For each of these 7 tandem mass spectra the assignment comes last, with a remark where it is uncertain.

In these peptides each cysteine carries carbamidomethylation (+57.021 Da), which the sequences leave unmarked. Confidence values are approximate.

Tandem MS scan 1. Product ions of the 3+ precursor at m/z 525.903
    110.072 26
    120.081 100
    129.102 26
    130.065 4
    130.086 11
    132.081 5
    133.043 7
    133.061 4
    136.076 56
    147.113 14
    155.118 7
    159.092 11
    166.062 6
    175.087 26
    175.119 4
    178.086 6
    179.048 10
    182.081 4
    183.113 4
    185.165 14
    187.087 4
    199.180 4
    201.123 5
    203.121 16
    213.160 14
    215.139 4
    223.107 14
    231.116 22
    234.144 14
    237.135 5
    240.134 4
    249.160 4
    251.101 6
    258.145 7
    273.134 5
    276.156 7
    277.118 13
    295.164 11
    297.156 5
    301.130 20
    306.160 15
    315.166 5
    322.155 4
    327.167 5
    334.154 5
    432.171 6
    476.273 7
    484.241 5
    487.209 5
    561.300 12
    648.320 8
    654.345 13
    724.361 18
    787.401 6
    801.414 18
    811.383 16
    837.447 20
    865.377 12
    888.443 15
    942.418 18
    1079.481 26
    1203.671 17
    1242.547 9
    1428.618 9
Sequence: FWYHMYGDTVEK (secure, 99%)
PTMs: none
Molecular formula: C75H98N16O20S
Bonds covered: 9 of 11
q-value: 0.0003
Protein match: MAM and LDL-receptor class A domain-containing protein (NEMVEDRAFT_v1g239043, A7RL31)
Residues: 2662-2673
Observed mass: 1574.687 Da
Order taken from the database: G7-D8, T9-V10
Ion assignments: 110.072 [Imm-H] | 120.081 [Imm-F] | 129.102 [y1-H2O] | 130.086 [y1-NH3] | 136.076 [Imm-Y] | 147.113 [y1] | 159.092 [Imm-W] | 183.113 [TV-H2O internal] | 201.123 [TV internal] | 258.145 [y2-H2O] | 273.134 [YH-CO internal] | 276.156 [y2] | 301.130 [YH internal] | 306.160 [a2] | 334.154 [b2] | 432.171 [YHM internal] | 476.273 [y4] | 487.209 [WYH internal] | 648.320 [y6] | 811.383 [y7] | 942.418 [y8] | 1079.481 [y9] | 1242.547 [y10] | 1428.618 [y11]

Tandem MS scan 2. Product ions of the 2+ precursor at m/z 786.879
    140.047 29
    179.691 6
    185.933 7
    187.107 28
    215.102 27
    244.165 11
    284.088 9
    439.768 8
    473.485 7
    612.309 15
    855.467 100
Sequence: DVTDSAEPGASGNKPK (uncertain, 60%)
Observed mass: 1571.743 Da
Ion assignments: 187.107 [a2] | 215.102 [b2] | 244.165 [y2] | 855.467 [y9]

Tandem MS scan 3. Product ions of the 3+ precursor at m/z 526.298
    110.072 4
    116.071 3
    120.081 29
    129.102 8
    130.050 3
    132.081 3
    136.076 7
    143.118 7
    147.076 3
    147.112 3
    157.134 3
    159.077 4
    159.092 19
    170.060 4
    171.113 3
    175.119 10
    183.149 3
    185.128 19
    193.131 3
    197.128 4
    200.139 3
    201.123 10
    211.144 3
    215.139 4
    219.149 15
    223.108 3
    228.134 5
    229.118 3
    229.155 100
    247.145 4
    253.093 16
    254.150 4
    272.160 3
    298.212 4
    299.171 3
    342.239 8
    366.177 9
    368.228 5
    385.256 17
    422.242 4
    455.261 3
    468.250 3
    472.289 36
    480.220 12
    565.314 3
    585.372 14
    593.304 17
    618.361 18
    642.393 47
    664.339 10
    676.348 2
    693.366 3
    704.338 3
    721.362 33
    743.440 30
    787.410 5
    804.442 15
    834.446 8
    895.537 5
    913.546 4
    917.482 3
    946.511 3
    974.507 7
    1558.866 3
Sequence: DHINLAGLTGLSPLR (secure, 99%)
PTMs: none
Molecular formula: C69H117N21O21
Bonds covered: 12 of 14
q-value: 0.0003
Protein match: Purine nucleoside phosphorylase (NEMVEDRAFT_v1g207799, A7S700)
Residues: 145-159
Observed mass: 1575.872 Da
Order taken from the database: D1-H2, P13-L14
Ion assignments: 110.072 [Imm-H] | 143.118 [GL-CO internal] | 157.134 [LA-CO internal] | 159.077 [TG internal] | 171.113 [GL internal] | 175.119 [y1] | 183.149 [PL-CO internal] | 185.128 [LA internal] | 193.131 [y3++] | 197.128 [LT-H2O internal] | 201.123 [LS internal] | 211.144 [PL internal] | 215.139 [LT internal] | 228.134 [y4-NH3++] | 253.093 [b2] | 254.150 [GLT-H2O internal] | 272.160 [GLT internal] | 299.171 [NLA internal] | 366.177 [b3] | 368.228 [y3-NH3] | 385.256 [y3] | 455.261 [y4-NH3] | 468.250 [b9++] | 472.289 [y4] | 480.220 [b4] | 585.372 [y5] | 593.304 [b5] | 642.393 [y6] | 664.339 [b6] | 693.366 [a7] | 704.338 [b7-NH3] | 721.362 [b7] | 743.440 [y7] | 834.446 [b8] | 895.537 [y9-H2O] | 913.546 [y9] | 917.482 [b9-H2O] | 974.507 [b10-H2O]

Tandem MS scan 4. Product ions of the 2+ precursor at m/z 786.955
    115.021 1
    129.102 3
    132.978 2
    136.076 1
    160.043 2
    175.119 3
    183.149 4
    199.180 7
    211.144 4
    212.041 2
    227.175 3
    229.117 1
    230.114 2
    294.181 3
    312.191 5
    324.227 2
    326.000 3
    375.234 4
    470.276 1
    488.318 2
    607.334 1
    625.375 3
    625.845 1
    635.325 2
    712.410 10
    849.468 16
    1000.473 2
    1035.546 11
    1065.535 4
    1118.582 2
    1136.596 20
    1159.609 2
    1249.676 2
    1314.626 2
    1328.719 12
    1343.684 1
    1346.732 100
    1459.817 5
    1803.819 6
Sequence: LLPLTWHSHISLR (secure, 99%)
PTMs: none
Molecular formula: C74H117N21O17
Bonds covered: 11 of 12
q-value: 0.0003
Observed mass: 1571.895 Da
Order taken from the database: S11-L12
Ion assignments: 175.119 [y1] | 183.149 [LP-CO internal] | 199.180 [a2] | 211.144 [LP internal] | 227.175 [b2] | 294.181 [PLT-H2O internal] | 312.191 [PLT internal] | 324.227 [b3] | 375.234 [y3] | 488.318 [y4] | 625.375 [y5] | 635.325 [PLTWH internal] | 712.410 [y6] | 849.468 [y7] | 1035.546 [y8] | 1118.582 [y9-H2O] | 1136.596 [y9] | 1249.676 [y10] | 1328.719 [y11-H2O] | 1346.732 [y11] | 1459.817 [y12]

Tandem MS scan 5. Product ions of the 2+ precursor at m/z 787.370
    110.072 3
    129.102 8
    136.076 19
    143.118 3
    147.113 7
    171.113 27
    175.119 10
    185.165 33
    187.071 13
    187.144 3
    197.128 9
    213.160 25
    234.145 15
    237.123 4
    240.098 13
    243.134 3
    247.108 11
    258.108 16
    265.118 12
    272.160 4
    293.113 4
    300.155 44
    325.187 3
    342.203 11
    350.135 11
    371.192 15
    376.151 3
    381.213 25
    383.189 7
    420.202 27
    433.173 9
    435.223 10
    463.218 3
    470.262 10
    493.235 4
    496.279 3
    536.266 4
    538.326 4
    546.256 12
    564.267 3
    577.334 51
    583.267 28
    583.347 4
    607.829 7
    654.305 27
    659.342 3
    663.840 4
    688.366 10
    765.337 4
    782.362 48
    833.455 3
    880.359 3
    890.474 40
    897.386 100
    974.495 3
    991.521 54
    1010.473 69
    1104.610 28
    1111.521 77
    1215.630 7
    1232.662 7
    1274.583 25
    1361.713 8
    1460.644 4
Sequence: LGEYTIDQAYGGMR (secure, 99%)
PTMs: none
Molecular formula: C68H104N18O23S
Bonds covered: 11 of 13
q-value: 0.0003
Protein match: Citrate synthase (NEMVEDRAFT_v1g82156, A7RI62)
Residues: 29-42
Observed mass: 1572.725 Da
Order taken from the database: G11-M13
Ion assignments: 136.076 [Imm-Y] | 143.118 [a2] | 171.113 [b2] | 175.119 [y1] | 187.071 [GE internal] | 237.123 [YT-CO internal] | 247.108 [YT-H2O internal] | 265.118 [YT internal] | 272.160 [a3] | 293.113 [EY internal] | 300.155 [b3] | 350.135 [GEY internal] | 420.202 [y4] | 435.223 [a4] | 463.218 [b4] | 546.256 [b5-H2O] | 564.267 [b5] | 583.267 [y5] | 654.305 [y6] | 659.342 [b6-H2O] | 765.337 [y7-NH3] | 782.362 [y7] | 880.359 [y8-NH3] | 897.386 [y8] | 1010.473 [y9] | 1111.521 [y10] | 1274.583 [y11] | 1460.644 [y13]

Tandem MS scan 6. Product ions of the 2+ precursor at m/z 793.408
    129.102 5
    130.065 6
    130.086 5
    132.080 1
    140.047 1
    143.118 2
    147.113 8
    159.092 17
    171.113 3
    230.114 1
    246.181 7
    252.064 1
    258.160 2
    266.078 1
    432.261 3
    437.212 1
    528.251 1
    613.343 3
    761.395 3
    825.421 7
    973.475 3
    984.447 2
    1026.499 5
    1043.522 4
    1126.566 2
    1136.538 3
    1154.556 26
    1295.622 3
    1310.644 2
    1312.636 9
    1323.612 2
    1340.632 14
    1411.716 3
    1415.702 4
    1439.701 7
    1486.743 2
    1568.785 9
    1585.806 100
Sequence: VATQGRPDSNQWVK (secure, 99%)
PTMs: none
Molecular formula: C68H108N22O22
Bonds covered: 8 of 13
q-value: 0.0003
Observed mass: 1584.801 Da
Order taken from the database: T3-R6, P7-D8, S9-N10
Ion assignments: 129.102 [y1-H2O] | 130.086 [y1-NH3] | 143.118 [a2] | 147.113 [y1] | 159.092 [Imm-W] | 171.113 [b2] | 230.114 [TQ internal] | 246.181 [y2] | 432.261 [y3] | 613.343 [b6] | 761.395 [y6] | 825.421 [b8] | 973.475 [y8] | 1026.499 [b10] | 1126.566 [a11] | 1136.538 [b11-H2O] | 1154.556 [b11] | 1312.636 [a12] | 1323.612 [b12-NH3] | 1340.632 [b12] | 1411.716 [a13] | 1415.702 [y12] | 1439.701 [b13] | 1486.743 [y13] | 1585.806 [parent]

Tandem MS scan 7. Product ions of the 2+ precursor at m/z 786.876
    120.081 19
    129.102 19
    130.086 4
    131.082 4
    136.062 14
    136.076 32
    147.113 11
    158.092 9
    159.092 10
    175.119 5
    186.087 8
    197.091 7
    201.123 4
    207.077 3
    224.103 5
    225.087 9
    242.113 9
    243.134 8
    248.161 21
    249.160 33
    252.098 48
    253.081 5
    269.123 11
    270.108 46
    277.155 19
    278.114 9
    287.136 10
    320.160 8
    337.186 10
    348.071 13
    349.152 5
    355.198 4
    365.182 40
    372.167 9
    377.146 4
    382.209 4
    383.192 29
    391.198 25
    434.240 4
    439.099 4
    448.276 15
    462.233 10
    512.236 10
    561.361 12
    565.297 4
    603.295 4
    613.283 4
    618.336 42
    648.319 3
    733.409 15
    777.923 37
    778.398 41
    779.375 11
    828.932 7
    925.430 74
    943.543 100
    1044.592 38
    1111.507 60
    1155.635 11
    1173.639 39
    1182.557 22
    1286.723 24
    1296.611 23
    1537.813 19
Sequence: LYNAWFCPFAQR (secure, 99%)
PTMs: only the fixed ones
Molecular formula: C75H101N19O17S
Bonds covered: 6 of 11
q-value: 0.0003
Protein match: Glutathione S-transferase omega (NEMVEDRAFT_v1g83876, A7RJG9)
Residues: 8-19
Observed mass: 1571.737 Da
Order taken from the database: L1-Y2, F6-C7, P8-Q11
Ion assignments: 120.081 [Imm-F] | 136.076 [Imm-Y] | 158.092 [y1-NH3] | 159.092 [Imm-W] | 175.119 [y1] | 249.160 [a2] | 277.155 [b2] | 349.152 [YNA internal] | 372.167 [NAW internal] | 391.198 [b3] | 434.240 [a4] | 462.233 [b4] | 618.336 [y5] | 648.319 [b5] | 925.430 [y7] | 1111.507 [y8] | 1182.557 [y9] | 1296.611 [y10]

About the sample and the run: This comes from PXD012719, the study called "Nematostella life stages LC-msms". The sample derives from Nematostella vectensis. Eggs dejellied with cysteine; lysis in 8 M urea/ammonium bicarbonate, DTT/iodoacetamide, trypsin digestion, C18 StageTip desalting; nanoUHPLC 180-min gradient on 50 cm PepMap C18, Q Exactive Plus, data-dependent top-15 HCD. Protease: trypsin. The peak lists were processed by MaxQuant, which moves fragments of known charge to their 1+ m/z.